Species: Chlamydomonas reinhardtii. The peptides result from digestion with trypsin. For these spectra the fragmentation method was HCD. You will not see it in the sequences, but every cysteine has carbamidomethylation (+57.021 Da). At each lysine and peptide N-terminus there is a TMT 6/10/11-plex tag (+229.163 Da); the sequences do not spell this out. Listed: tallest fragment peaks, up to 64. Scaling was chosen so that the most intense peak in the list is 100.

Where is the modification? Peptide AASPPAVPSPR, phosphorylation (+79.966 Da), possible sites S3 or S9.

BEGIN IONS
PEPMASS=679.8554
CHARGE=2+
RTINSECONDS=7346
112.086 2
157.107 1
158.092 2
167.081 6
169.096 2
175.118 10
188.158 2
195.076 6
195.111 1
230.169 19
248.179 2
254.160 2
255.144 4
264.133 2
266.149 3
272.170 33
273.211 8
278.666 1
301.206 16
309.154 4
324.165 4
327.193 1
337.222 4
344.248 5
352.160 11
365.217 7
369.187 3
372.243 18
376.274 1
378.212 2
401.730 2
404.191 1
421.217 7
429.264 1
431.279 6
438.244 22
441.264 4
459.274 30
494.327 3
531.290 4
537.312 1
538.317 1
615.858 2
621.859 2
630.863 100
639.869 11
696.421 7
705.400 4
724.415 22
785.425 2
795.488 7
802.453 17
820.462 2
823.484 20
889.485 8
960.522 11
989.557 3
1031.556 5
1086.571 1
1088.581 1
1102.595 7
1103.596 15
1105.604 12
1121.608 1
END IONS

What is seen for b3 at 459.274, b6 at 724.415 and b7 at 823.484 fits S9 and does not fit S3. The modification resides on S9; written in full, AASPPAVPS(ph)PR.

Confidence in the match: 0.99
Peak labels: 630.863 precursor-H3PO4^2+, 272.170 y2, 459.274 b3, 724.415 b6, 438.244 y4-H3PO4, 823.484 b7, 230.169 tag ion, 372.243 b2, 802.453 y8-H3PO4, 301.206 b1, 960.522 y10-H3PO4, 175.118 y1, 273.211 a1, 889.485 y9-H3PO4, 795.488 a7, 365.217 int. PPAV, 696.421 a6, 431.279 a3, 344.248 a2, 441.264 b3-H2O, 705.400 y7-H3PO4, 255.144 y2-NH3, 266.149 int. PPA, 989.557 b9-H3PO4, 158.092 y1-NH3, 112.086 Imm-R-NH3, 401.730 y8-H3PO4^2+, 169.096 int. PA, 254.160 y2-H2O, 195.111 int. PP, 538.317 b4-H2O, 157.107 y1-H2O, 537.312 y5-H3PO4